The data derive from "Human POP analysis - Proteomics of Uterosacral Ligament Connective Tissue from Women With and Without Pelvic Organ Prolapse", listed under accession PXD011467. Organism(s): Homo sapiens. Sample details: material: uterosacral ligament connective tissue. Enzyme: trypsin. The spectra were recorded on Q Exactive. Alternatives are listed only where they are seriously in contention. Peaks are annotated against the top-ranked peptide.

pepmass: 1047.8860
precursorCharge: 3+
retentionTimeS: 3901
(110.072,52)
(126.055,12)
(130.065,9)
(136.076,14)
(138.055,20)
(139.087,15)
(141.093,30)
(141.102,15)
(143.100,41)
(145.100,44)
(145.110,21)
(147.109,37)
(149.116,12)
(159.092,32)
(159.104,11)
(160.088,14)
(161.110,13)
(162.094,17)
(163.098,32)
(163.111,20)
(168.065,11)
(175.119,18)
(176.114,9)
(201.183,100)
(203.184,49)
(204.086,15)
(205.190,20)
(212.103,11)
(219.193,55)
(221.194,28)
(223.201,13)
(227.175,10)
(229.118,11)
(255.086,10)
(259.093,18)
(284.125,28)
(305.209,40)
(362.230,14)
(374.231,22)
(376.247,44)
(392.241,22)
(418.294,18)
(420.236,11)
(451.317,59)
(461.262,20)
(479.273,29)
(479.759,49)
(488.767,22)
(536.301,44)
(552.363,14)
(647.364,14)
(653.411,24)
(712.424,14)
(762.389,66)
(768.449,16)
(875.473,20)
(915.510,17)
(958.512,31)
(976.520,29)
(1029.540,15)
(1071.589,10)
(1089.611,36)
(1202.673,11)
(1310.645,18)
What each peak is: y1 at 451.32, y2 at 552.36, y3 at 653.41, y4 at 768.45, y5 at 915.51, y6 at 1029.54, y9 at 1310.65, b1 at 392.24, b2 at 479.27, b4 at 647.36, b5 at 762.39, b6 at 875.47, b7 at 976.52, b8 at 1089.61, b9 at 1202.67, b2-H2O at 461.26, b7-H2O at 958.51, b8-H2O at 1071.59, internal PAD at 284.13, Imm-H at 110.07, intact tag at 305.21
Candidate peptides:
- (itraq8)-SSPADITILLDGSASVGSHNFDTTK(itraq8)	almost certain
Modified residues: an iTRAQ 8-plex tag on the N-terminus and an iTRAQ 8-plex tag on K25; Calculated mass: 3140.6451 Da; Matched intensity: 36%; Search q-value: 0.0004; From protein: Collagen alpha-1(VI) chain (COL6A1, P12109); Position in protein: 825-849; Termini: one end was not made by the enzyme; Order taken from the database: P3-A4, L10-V16, G17-H19